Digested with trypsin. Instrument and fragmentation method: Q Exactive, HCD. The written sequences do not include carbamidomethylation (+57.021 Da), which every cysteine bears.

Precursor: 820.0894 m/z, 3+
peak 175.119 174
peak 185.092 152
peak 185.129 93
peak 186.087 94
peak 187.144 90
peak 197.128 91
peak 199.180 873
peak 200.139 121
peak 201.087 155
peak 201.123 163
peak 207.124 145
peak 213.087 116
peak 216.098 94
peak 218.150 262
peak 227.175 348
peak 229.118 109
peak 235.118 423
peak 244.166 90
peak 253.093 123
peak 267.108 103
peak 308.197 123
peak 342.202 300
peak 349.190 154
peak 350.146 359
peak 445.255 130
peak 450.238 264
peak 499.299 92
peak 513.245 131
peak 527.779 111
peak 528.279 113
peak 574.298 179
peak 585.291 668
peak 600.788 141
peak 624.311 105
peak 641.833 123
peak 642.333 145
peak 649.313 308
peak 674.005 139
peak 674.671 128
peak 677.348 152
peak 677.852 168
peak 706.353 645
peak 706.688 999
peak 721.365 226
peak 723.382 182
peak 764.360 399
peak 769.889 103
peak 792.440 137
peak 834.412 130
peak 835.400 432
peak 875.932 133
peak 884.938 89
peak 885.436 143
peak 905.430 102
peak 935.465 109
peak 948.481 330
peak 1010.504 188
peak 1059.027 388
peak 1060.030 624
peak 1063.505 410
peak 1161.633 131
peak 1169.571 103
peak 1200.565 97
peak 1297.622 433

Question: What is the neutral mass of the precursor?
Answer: 2457.246 Da, where the mass equals 3 times (m/z − 1.00728).

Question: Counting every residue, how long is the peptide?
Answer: It contains 22 residues.

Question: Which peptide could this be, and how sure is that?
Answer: LLDPPLHEFVPHDLAGQETMAK (99%)

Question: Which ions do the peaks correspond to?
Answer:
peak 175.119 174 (unassigned)
peak 185.092 152 (unassigned)
peak 185.129 93 (unassigned)
peak 186.087 94 (unassigned)
peak 187.144 90 (unassigned)
peak 197.128 91 (unassigned)
peak 199.180 873 (a2)
peak 200.139 121 (y2-H2O)
peak 201.087 155 (unassigned)
peak 201.123 163 (y2-NH3)
peak 207.124 145 (unassigned)
peak 213.087 116 (unassigned)
peak 216.098 94 (unassigned)
peak 218.150 262 (y2)
peak 227.175 348 (b2)
peak 229.118 109 (unassigned)
peak 235.118 423 (unassigned)
peak 244.166 90 (unassigned)
peak 253.093 123 (unassigned)
peak 267.108 103 (unassigned)
peak 308.197 123 (int. PPL)
peak 342.202 300 (b3)
peak 349.190 154 (y3)
peak 350.146 359 (int. PHD)
peak 445.255 130 (int. PPLH)
peak 450.238 264 (y4)
peak 499.299 92 (unassigned)
peak 513.245 131 (int. HEFV)
peak 527.779 111 (unassigned)
peak 528.279 113 (unassigned)
peak 574.298 179 (int. PPLHE)
peak 585.291 668 (unassigned)
peak 600.788 141 (y11^2)
peak 624.311 105 (int. PLHEF)
peak 641.833 123 (unassigned)
peak 642.333 145 (unassigned)
peak 649.313 308 (y12^2)
peak 674.005 139 (unassigned)
peak 674.671 128 (unassigned)
peak 677.348 152 (unassigned)
peak 677.852 168 (unassigned)
peak 706.353 645 (y19^3)
peak 706.688 999 (y19^3 M+1)
peak 721.365 226 (int. PPLHEF)
peak 723.382 182 (int. PLHEFV)
peak 764.360 399 (y7)
peak 769.889 103 (unassigned)
peak 792.440 137 (unassigned)
peak 834.412 130 (unassigned)
peak 835.400 432 (y8)
peak 875.932 133 (unassigned)
peak 884.938 89 (unassigned)
peak 885.436 143 (unassigned)
peak 905.430 102 (y16^2)
peak 935.465 109 (unassigned)
peak 948.481 330 (y9)
peak 1010.504 188 (y18^2)
peak 1059.027 388 (y19^2)
peak 1060.030 624 (unassigned)
peak 1063.505 410 (y10)
peak 1161.633 131 (b10)
peak 1169.571 103 (unassigned)
peak 1200.565 97 (y11)
peak 1297.622 433 (y12)